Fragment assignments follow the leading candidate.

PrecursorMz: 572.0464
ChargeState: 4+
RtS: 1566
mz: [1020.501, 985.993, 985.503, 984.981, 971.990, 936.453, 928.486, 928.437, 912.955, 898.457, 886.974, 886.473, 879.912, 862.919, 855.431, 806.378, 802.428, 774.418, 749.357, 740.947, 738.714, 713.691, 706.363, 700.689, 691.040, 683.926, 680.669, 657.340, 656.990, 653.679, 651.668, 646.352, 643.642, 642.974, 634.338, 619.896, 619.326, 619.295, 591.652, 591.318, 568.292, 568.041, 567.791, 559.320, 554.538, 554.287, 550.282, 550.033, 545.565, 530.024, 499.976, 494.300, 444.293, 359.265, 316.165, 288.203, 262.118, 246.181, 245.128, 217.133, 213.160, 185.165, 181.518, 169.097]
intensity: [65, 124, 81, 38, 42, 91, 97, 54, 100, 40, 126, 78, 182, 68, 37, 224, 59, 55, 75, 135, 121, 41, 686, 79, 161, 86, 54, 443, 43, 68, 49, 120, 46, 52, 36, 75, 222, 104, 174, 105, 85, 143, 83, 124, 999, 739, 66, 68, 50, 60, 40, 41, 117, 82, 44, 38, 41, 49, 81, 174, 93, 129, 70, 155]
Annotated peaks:
ion	m/z
b2	169.097
y2	246.181
b3	316.165
y3	359.265
y18++++	530.024
y19++++	554.287
y19++++ isotope	554.538
precursor-NH3++++	567.791
precursor-NH3++++ isotope	568.041
precursor-NH3++++ 2nd isotope	568.292
y16+++	619.326
b17+++	642.974
y17+++	657.340
b18+++	680.669
y18+++	706.363
b19+++	713.691
y19+++	738.714
y16++	928.486
y17++	985.503
b18++	1020.501
First choice: APFNGTEQLRSPNRNEDLVK
Estimated probability: 0.90
Alternatives: none
Mods: none
Elemental formula: C97H157N31O33
Monoisotopic mass: 2284.1560 Da
Bonds covered: 7 of 19
Protein's organism: Chlamydomonas reinhardtii
Neutral mass: 2284.156 Da
Stretches of unproven order: G5-D17

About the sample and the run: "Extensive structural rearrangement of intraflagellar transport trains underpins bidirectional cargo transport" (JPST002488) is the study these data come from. In terms of species, the sample is from Chlamydomonas reinhardtii. Sample details: strain: CC-4422 (dhc1b-3, mt+); genotype: dhc1b-3 temperature-sensitive dynein-2 heavy chain mutant; material: cilia; treatment: 34 °C for 10 hours, in situ DSSO cross-linking; medium: Tris-acetate-phosphate (TAP); extract: DSSO cross-linked peptides, size exclusion chromatography fraction; fraction: SEC C4. Protease used: trypsin. The instrument was Orbitrap Eclipse.